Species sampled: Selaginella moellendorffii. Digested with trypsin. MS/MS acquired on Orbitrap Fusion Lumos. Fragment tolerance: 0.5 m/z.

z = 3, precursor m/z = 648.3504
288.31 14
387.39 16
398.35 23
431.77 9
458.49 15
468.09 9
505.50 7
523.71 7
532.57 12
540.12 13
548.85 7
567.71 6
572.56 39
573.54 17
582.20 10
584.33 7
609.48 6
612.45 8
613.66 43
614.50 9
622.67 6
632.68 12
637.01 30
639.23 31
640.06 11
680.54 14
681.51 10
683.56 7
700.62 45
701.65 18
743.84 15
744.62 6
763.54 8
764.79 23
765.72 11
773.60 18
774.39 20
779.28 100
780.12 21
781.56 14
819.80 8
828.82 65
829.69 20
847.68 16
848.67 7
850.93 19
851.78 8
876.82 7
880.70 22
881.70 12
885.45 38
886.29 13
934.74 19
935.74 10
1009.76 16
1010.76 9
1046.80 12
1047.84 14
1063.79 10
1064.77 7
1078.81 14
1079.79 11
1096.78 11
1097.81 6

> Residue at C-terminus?
Arginine, symbol R.

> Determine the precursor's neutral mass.
It is 1942.029 Da, since (m/z − 1.00728) × 3 gives that value.

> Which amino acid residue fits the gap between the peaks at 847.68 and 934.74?
Gap of 87.06 observed, consistent with residue mass 87.03 for serine (S).

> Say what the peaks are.
288.31 (y2) | 387.39 (y3) | 458.49 (y4) | 572.56 (y5) | 700.62 (y6) | 847.68 (y7) | 934.74 (y8) | 468.09 (y8^2) | 1063.79 (y9) | 532.57 (y9^2) | 582.20 (y10^2) | 632.68 (y11^2) | 773.60 (y14^2) | 398.35 (b4) | 609.48 (b6) | 680.54 (b7) | 781.56 (b8) | 880.70 (b9) | 1009.76 (b10) | 505.50 (b10^2) | 1096.78 (b11) | 548.85 (b11^2) | 622.67 (b12^2) | 743.84 (b14^2) | 779.28 (b15^2) | 828.82 (b16^2) | 885.45 (b17^2) | 683.56 (y6-17) | 523.71 (y9-18^2) | 540.12 (b11-18^2) | 613.66 (b12-18^2) | 819.80 (b16-18^2) | 573.54 (y5 M+1) | 701.65 (y6 M+1) | 848.67 (y7 M+1) | 881.70 (b9 M+1) | 935.74 (y8 M+1) | 1010.76 (b10 M+1) | 1064.77 (y9 M+1) | 1097.81 (b11 M+1)

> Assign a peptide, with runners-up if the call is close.
* IGVQPNATVESFQNAVLR, probability 0.99

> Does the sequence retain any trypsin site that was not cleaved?
It has none.

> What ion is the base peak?
The identity of the m/z 779.28 peak is b15^2: the first 15 residues (IGVQPNATVESFQNA), charge 2+.

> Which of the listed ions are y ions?
y2, y3, y4, y5, y6, y7, y8, y9, y10, y11 and y14.